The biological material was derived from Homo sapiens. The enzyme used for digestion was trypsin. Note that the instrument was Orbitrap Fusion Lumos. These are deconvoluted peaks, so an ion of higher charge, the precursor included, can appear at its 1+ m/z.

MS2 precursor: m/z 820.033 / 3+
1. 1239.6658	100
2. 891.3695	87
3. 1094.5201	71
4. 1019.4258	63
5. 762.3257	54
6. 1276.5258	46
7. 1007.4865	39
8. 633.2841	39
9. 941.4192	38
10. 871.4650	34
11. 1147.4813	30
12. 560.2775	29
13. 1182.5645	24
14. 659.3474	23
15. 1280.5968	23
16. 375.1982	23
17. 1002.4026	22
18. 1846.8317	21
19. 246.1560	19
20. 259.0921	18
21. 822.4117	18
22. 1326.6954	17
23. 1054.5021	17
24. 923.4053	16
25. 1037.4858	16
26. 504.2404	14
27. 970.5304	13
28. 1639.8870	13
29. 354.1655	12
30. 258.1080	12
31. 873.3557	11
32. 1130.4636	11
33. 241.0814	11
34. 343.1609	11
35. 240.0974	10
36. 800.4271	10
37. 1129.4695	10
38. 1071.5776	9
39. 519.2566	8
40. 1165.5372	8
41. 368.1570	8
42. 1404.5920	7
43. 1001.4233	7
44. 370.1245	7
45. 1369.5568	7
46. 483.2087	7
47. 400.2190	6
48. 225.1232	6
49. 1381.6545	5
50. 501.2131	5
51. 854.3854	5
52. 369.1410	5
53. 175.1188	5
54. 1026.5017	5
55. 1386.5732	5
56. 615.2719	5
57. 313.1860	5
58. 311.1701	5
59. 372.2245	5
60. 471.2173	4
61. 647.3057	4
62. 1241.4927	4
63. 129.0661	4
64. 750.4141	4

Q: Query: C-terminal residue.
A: Arginine, symbol R.

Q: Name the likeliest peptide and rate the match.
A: [Gln->pyro-Glu]-QLEEEKNSLQEQQEEEEEAR
Estimated confidence: 0.99

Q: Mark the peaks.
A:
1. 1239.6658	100 ?
2. 891.3695	87 y7+
3. 1094.5201	71 ?
4. 1019.4258	63 y8+
5. 762.3257	54 y6+
6. 1276.5258	46 y10+
7. 1007.4865	39 ?
8. 633.2841	39 y5+
9. 941.4192	38 b8+
10. 871.4650	34 ?
11. 1147.4813	30 y9+
12. 560.2775	29 ?
13. 1182.5645	24 b10+
14. 659.3474	23 ?
15. 1280.5968	23 ?
16. 375.1982	23 y3+
17. 1002.4026	22 y8-NH3+
18. 1846.8317	21 y15+
19. 246.1560	19 y2+
20. 259.0921	18 internal EE
21. 822.4117	18 ?
22. 1326.6954	17 ?
23. 1054.5021	17 b9+
24. 923.4053	16 b8-H2O+
25. 1037.4858	16 b9-NH3+
26. 504.2404	14 y4+
27. 970.5304	13 ?
28. 1639.8870	13 ?
29. 354.1655	12 b3+
30. 258.1080	12 internal QE
31. 873.3557	11 y7-H2O+
32. 1130.4636	11 y9-NH3+
33. 241.0814	11 internal EE-H2O
34. 343.1609	11 ?
35. 240.0974	10 internal QE-H2O
36. 800.4271	10 ?
37. 1129.4695	10 y9-H2O+
38. 1071.5776	9 ?
39. 519.2566	8 ?
40. 1165.5372	8 b10-NH3+
41. 368.1570	8 ?
42. 1404.5920	7 y11+
43. 1001.4233	7 y8-H2O+
44. 370.1245	7 ?
45. 1369.5568	7 ?
46. 483.2087	7 b4+
47. 400.2190	6 ?
48. 225.1232	6 b2+
49. 1381.6545	5 ?
50. 501.2131	5 y8-H2O++
51. 854.3854	5 b7+
52. 369.1410	5 ?
53. 175.1188	5 y1+
54. 1026.5017	5 ?
55. 1386.5732	5 y11-H2O+
56. 615.2719	5 y5-H2O+
57. 313.1860	5 ?
58. 311.1701	5 ?
59. 372.2245	5 ?
60. 471.2173	4 b8++
61. 647.3057	4 b11-H2O++
62. 1241.4927	4 ?
63. 129.0661	4 ?
64. 750.4141	4 ?

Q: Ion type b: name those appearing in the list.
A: b2, b3, b4, b7, b8, b9 and b10.

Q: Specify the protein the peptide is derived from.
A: Myosin-10 (MYH10, P35580), residues 1340 to 1359.

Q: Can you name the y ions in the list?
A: y1, y2, y3, y4, y5, y6, y7, y8, y9, y10, y11 and y15.

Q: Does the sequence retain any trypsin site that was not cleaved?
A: Yes, 1: after K6.